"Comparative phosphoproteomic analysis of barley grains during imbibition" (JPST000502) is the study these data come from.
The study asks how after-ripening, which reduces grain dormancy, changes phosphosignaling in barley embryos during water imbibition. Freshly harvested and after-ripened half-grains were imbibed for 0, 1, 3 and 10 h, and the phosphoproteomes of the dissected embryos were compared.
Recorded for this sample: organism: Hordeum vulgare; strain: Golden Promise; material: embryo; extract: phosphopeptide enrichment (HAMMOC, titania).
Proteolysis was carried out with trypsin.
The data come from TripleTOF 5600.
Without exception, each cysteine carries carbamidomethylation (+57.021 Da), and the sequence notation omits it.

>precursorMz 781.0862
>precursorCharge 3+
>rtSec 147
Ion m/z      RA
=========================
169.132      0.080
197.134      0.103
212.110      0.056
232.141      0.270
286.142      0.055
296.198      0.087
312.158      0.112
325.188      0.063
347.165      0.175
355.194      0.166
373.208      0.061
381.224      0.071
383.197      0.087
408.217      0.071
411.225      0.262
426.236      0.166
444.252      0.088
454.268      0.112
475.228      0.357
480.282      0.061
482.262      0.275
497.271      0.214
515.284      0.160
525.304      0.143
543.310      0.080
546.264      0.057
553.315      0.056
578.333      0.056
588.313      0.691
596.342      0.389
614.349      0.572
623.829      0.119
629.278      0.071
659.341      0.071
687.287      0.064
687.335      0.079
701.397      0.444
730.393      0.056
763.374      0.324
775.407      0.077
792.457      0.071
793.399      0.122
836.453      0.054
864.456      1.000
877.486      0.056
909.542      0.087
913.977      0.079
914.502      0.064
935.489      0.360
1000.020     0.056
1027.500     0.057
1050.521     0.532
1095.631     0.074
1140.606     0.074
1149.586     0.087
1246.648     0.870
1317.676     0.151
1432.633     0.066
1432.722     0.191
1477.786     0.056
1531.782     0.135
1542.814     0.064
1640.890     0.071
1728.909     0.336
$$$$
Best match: AASLTAVPVVDAPVDAYILQDGR (99%)
Modifications: none | Error: +1.8 ppm | Matched intensity: 75% | Cleavages seen: 17 of 22 | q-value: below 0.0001 | Order not shown by the fragments: A1-L4, P8-V9, G22-R23
Peak identities:
m/z 232.14: y2
m/z 286.14: y5-NH3++
m/z 296.20: int VPV
m/z 312.16: int PVD
m/z 325.19: b4-H2O
m/z 347.17: y3
m/z 373.21: int ASLT
m/z 411.23: int PVVD
m/z 426.24: b5-H2O
m/z 444.25: b5
m/z 475.23: y4
m/z 482.26: int PVVDA
m/z 497.27: b6-H2O
m/z 515.28: b6
m/z 588.31: y5
m/z 596.34: b7-H2O
m/z 614.35: b7
m/z 623.83: y11++
m/z 659.34: y12++
m/z 701.40: y6
m/z 775.41: prec-NH3+++
m/z 792.46: b9-H2O
m/z 864.46: y7
m/z 909.54: b10
m/z 913.98: y17++
m/z 935.49: y8
m/z 1000.02: y19++
m/z 1050.52: y9
m/z 1149.59: y10
m/z 1246.65: y11
m/z 1317.68: y12
m/z 1432.72: y13
m/z 1477.79: b16
m/z 1531.78: y14